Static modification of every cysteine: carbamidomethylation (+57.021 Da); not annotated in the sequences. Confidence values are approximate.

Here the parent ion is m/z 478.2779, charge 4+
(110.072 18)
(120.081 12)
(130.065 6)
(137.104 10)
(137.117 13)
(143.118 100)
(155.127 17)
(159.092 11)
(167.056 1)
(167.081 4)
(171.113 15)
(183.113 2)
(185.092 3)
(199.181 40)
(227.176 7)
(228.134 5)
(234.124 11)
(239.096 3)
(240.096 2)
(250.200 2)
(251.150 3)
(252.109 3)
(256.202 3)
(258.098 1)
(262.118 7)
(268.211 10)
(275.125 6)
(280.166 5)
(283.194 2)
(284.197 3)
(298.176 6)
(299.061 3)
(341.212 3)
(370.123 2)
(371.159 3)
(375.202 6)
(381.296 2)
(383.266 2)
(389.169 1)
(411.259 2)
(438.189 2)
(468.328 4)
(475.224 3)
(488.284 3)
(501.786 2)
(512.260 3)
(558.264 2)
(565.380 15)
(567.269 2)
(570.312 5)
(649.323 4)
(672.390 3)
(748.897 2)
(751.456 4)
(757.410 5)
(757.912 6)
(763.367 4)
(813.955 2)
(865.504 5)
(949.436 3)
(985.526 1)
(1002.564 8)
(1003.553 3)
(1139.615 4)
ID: GLLINFIHHNWPSLLK(+8) (secure, 99%)
PTMs: a heavy SILAC label on K16
Formula: C86[13C]6H140N22[15N]2O20
Monoisotopic mass: 1909.0818 Da
Error: +0.4 ppm
Protein match: DNA topoisomerase 2-beta (TOP2B, Q02880)
Residues: 572-587
Taxon: Homo sapiens
Stretches of unproven order: G1-L2, N5-I7
Fragment matches:
y1 155.13
y2 268.21
y3 381.30
y4 468.33
y5 565.38
y5++ 283.19
y6 751.46
y7 865.50
y8 1002.56
y8++ 501.79
y9 1139.62
y9++ 570.31
y12++ 757.41
y13++ 813.96
b2 171.11
b3 284.20
y1-H2O 137.12
y2-H2O 250.20
y12-NH3++ 748.90
a2 143.12
a3 256.20
int(PS-H2O) 167.08
int(PS) 185.09
int(LL-CO) 199.18
int(LL) 227.18
int(IN) 228.13
int(NF-CO) 234.12
int(IH) 251.15
int(HN) 252.11
int(NF) 262.12
int(HH) 275.13
int(PSL-H2O) 280.17
int(PSL) 298.18
int(INF) 375.20
int(HHN) 389.17
int(PSLL) 411.26
int(HNW) 438.19
int(LINF) 488.28
int(NFIH) 512.26
immonium H 110.07
immonium F 120.08
immonium W 159.09
y12++ isotope 757.91

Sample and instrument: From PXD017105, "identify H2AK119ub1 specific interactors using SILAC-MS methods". Origin (species): Homo sapiens. Conditions of this sample: strain: HEK293T; material: nuclear extract pull-down; extract: mononucleosome pull-down, in-gel digest; bait: H2AK119ub1 mononucleosome and unmodified H2A mononucleosome mixed. The protease used was trypsin. Precursors were fragmented using HCD; instrument: Q Exactive.